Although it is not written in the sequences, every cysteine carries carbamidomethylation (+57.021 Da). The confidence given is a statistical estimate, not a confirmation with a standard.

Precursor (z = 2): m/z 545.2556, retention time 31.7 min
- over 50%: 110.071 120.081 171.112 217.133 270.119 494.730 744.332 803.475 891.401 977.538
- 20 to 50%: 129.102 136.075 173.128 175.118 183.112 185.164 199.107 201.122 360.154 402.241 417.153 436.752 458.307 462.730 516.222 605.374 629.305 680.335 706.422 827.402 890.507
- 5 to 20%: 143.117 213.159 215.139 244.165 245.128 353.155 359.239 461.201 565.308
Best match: TPFDLVM[Oxidation]HGG
Reliability: 99%
Modified residues: oxidation on M7
Chemical formula: C48H72N12O15S
Calculated mass: 1088.4961 Da
Error: +0.5 ppm
Cleavages seen: 7 of 9
Neutral mass: 1088.497 Da
Identified fragments: [(110.071, "immonium H"), (120.081, "immonium F"), (171.112, "a2"), (185.164, "int(LV-CO)"), (199.107, "b2"), (213.159, "int(LV)"), (217.133, "int(PF-CO)"), (245.128, "int(PF)"), (270.119, "y3"), (353.155, "y4-CH4SO"), (360.154, "int(PFD)"), (417.153, "y4"), (461.201, "b4"), (462.730, "y9-CH4SO^2"), (494.730, "y9^2"), (516.222, "y5"), (565.308, "y6-CH4SO"), (629.305, "y6"), (680.335, "y7-CH4SO"), (744.332, "y7"), (827.402, "y8-CH4SO"), (891.401, "y8")]

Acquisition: Recorded for this sample: organism: Homo sapiens; material: ancient dental calculus; protein fraction: insoluble (GuHCl). Enzyme: trypsin.